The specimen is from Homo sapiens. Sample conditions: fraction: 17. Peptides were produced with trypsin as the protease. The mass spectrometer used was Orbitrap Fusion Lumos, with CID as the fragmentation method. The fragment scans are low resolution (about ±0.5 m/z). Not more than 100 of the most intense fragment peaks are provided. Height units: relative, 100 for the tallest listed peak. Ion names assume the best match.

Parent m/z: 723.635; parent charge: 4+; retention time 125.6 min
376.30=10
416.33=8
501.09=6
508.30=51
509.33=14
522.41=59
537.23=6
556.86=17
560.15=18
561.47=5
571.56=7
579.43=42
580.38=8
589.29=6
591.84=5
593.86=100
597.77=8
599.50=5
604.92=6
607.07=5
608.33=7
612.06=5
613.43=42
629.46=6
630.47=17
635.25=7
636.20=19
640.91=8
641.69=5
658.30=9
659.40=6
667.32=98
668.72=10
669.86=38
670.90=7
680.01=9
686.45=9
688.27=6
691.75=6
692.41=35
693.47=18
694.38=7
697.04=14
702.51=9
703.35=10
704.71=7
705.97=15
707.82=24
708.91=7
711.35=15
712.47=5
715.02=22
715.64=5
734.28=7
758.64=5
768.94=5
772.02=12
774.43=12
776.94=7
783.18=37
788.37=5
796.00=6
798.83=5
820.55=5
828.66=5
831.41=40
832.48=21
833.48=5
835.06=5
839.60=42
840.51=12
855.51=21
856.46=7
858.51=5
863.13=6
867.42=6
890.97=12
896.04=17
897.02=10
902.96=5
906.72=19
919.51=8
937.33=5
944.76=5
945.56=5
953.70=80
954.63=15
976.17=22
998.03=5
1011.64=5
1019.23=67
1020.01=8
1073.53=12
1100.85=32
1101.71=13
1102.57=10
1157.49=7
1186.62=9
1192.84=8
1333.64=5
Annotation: 953.70 b12 2+; 1019.23 b13 2+; 508.30 y4; 839.60 b10 2+; 579.43 y5; 783.18 b9 2+; 692.41 y6; 1100.85 b14 2+; 855.51 y7; 906.72 b19 3+; 693.47 y6 iso1; 896.04 b11 2+; 509.33 y4 iso1; 580.38 y5 iso1; 1192.84 b16 2+; 856.46 y7 iso1; 589.29 b3
Candidate: [+229.1629]-MLDEM[+15.9949]K[+229.1629]DNLLLDMYLAPHVR (possible, 50%); else [+229.1629]-M[+15.9949]LDEMK[+229.1629]DNLLLDMYLAPHVR (possible, 45%)
Localization is not certain.
Species: Homo sapiens